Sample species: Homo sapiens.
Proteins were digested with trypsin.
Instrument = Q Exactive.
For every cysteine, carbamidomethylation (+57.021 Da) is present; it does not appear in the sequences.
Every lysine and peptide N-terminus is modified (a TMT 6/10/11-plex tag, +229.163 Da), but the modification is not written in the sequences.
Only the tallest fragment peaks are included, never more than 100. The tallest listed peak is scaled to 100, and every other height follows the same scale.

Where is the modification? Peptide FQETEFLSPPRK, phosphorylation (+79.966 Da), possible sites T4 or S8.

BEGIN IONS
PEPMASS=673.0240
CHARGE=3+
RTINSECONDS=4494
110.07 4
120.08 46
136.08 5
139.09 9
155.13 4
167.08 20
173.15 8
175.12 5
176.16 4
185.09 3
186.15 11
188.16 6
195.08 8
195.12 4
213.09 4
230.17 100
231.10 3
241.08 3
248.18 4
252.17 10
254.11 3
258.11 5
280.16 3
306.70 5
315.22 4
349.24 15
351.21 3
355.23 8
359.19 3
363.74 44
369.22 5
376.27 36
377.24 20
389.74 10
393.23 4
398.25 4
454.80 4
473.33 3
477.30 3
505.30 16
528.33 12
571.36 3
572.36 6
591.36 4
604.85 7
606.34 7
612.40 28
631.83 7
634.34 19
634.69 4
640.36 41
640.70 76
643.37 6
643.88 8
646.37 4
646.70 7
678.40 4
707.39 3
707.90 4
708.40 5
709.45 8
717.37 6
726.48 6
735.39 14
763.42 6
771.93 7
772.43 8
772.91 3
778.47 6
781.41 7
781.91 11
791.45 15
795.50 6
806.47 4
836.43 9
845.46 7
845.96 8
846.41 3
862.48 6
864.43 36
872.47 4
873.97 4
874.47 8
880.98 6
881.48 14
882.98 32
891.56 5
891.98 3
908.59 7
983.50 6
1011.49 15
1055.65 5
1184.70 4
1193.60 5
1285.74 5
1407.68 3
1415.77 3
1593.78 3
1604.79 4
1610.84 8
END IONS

The answer is S8, corresponding to FQETEFLS[Phospho]PPRK. Ion evidence (b4 at 735.39, b5 at 864.43 and b6 at 1011.49) fits S8, not T4.

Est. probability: 99%
Fragment matches: 120.08 (imm F); 213.09 (int ET-H2O); 230.17 (cleaved tag); 231.10 (int ET); 258.11 (int QE); 306.70 (y3-NH3++); 315.22 (y3++); 349.24 (a1); 351.21 (int PPR); 355.23 (y4-NH3++); 363.74 (y4++); 376.27 (y1); 377.24 (b1); 398.25 (y5-H3PO4++); 454.80 (y6-H3PO4++); 477.30 (a2); 505.30 (b2); 528.33 (y7-H3PO4++); 606.34 (a3); 612.40 (y3-NH3); 634.34 (b3); 640.36 (p-H3PO4+++); 640.70 (p-H3PO4+++ isotope); 643.37 (y9-H3PO4++); 643.88 (y9-H3PO4++ isotope); 707.39 (a4); 707.90 (y10-H3PO4++); 708.40 (y10-H3PO4++ isotope); 709.45 (y4-NH3); 717.37 (b4-H2O); 726.48 (y4); 735.39 (b4); 771.93 (y11-H3PO4++); 772.43 (y11-H3PO4++ isotope); 795.50 (y5-H3PO4); 836.43 (a5); 846.41 (b5-H2O); 864.43 (b5); 908.59 (y6-H3PO4); 983.50 (a6); 1011.49 (b6); 1055.65 (y7-H3PO4); 1184.70 (y8-H3PO4); 1193.60 (b8-H3PO4); 1285.74 (y9-H3PO4)